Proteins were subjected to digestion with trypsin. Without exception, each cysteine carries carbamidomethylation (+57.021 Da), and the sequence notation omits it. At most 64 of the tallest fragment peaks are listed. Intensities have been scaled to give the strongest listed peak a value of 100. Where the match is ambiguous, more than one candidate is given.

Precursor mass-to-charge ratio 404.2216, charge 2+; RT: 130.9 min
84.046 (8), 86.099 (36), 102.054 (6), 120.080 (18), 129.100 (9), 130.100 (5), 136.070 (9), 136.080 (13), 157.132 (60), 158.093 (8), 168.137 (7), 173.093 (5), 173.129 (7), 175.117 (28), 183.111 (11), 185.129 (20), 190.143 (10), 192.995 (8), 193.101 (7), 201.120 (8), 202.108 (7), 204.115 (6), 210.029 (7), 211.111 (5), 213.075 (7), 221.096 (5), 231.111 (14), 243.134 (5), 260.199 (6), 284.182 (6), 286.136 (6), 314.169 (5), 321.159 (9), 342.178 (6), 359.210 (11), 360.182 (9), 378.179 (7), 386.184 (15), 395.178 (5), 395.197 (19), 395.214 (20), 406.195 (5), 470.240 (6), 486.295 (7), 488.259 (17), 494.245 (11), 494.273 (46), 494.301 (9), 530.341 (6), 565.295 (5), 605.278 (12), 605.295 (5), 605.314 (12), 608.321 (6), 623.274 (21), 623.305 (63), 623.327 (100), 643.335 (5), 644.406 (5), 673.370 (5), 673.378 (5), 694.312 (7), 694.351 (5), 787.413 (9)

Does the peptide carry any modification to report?
No, none.

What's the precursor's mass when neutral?
In daltons, 806.429, from (m/z − 1.00728) × 2.

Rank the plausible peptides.
AIEVGYR
Confidence: high

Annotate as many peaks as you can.
84.046 = imm. E-H2O | 86.099 = imm. L/I | 102.054 = imm. E | 157.132 = a2 | 158.093 = y1-NH3 | 175.117 = y1 | 185.129 = b2 | 243.134 = internal IE | 286.136 = internal EVG | 314.169 = b3 | 321.159 = y2-NH3 | 360.182 = y6-NH3^2 | 378.179 = y3-NH3 | 395.197 = y3 | 395.214 = p-H2O^2 | 470.240 = b5 | 494.273 = y4 | 605.295 = y5-H2O | 623.305 = y5

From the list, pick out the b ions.
b2, b3 and b5.

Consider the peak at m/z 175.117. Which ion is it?
The m/z 175.117 peak is y1, meaning the last residue (R), charge 1+.

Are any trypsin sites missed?
It has none.

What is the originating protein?
Rho crystallin (LOC108704368, A0A8J0U541), residues 42 to 48; it is shared, with other genes numbering 3.